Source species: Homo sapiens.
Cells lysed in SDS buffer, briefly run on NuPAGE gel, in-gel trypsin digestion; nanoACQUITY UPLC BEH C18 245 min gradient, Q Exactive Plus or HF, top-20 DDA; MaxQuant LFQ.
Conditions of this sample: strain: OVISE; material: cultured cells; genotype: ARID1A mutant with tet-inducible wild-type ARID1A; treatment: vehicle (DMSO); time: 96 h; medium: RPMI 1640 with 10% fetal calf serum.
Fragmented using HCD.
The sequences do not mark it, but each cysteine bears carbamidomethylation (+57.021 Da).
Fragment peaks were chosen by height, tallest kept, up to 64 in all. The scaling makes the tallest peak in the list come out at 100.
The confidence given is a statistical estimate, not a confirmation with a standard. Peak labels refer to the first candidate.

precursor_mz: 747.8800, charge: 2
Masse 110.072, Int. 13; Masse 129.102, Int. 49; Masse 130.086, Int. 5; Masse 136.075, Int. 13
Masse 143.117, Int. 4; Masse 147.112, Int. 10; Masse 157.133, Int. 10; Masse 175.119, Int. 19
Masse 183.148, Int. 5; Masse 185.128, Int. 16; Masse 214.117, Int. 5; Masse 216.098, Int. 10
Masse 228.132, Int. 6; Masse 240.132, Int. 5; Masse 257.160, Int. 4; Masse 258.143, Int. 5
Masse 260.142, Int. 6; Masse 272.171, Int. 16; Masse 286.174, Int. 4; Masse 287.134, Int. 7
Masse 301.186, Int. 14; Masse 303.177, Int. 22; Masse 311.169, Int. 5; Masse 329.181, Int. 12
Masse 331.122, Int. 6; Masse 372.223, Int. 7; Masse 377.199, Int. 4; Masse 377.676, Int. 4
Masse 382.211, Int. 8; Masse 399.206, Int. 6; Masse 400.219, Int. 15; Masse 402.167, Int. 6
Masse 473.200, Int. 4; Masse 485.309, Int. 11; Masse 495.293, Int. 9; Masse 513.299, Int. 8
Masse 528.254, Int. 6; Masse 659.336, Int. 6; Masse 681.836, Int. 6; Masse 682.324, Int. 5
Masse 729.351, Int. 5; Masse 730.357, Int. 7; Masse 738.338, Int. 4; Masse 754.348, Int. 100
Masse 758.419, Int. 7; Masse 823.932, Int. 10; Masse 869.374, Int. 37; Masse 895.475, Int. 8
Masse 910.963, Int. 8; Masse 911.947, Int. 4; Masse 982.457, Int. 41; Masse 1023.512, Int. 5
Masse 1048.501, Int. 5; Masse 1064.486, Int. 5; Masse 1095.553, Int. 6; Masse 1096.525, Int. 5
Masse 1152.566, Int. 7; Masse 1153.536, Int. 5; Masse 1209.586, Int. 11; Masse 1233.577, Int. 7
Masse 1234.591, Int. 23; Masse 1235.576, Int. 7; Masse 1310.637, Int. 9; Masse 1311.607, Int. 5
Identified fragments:
- 110.072: imm. H
- 157.133: a2
- 175.119: y1
- 185.128: b2
- 216.098: internal TGG
- 228.132: internal GGI
- 286.174: b3
- 287.134: internal ATGG
- 329.181: internal TGGI
- 372.223: a5
- 382.211: b5-H2O
- 399.206: y3
- 400.219: b5
- 485.309: a6
- 495.293: b6-H2O
- 513.299: b6
- 528.254: y4
- 754.348: y6
- 869.374: y7
- 982.457: y8
- 1095.553: y9
- 1152.566: y10
- 1209.586: y11
- 1310.637: y12
Likeliest peptide: IATGGIIDPEESHR (prob. 99%)
Chemical formula: C63H103N19O23
Calculated mass: 1493.7474 Da
Protein match: Plectin (PLEC, Q15149)
Position in protein: 4184-4197
Organism: Homo sapiens
Residues the ladder does not order: I1-A2, P9-E10, S12-H13